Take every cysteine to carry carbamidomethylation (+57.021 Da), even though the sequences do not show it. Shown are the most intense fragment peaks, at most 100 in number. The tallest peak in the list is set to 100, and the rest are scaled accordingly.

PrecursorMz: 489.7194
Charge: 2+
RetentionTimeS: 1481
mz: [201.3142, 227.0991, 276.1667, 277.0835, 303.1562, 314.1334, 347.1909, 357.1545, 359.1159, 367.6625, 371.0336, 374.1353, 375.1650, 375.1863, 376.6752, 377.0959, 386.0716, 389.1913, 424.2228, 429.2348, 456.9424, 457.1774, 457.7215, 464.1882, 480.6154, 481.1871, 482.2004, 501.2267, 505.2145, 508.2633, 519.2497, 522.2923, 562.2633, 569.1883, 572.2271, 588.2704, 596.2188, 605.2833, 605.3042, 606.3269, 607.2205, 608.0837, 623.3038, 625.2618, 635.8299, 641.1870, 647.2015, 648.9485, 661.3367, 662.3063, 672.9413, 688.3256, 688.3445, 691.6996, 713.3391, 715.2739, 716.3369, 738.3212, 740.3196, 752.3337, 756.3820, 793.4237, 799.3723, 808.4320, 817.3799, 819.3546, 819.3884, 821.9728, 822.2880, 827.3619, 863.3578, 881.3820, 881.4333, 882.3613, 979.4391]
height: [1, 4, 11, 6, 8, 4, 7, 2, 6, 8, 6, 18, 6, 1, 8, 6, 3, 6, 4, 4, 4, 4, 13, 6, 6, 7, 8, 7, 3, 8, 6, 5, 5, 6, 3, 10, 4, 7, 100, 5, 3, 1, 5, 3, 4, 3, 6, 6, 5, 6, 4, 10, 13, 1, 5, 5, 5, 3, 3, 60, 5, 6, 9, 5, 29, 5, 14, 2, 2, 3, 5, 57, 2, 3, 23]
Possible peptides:
* PEM[Oxidation]PTMTR 99%
Modifications: oxidation on M3
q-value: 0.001
Observed mass: 977.424 Da
Assigned peaks:
276.1667: y2
508.2633: y4
605.3042: y5
303.1562: y5(2+)
752.3337: y6
376.6752: y6(2+)
881.3820: y7
227.0991: b2
374.1353: b3
572.2271: b5
389.1913: y3-18
588.2704: y5-17
688.3445: y6-64
817.3799: y7-64
863.3578: y7-18
740.3196: b7-64
457.7215: precursor-64(2+)
277.0835: int EM[Oxidation]

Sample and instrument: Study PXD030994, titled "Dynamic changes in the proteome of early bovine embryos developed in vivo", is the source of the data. Taxonomy: Bos taurus. Sample details: strain: Holstein (donor dams); material: pooled embryos; setting: developed in vivo; time: 8-12 cell stage. Enzymatic digestion was performed using trypsin. Spectra from timsTOF Pro.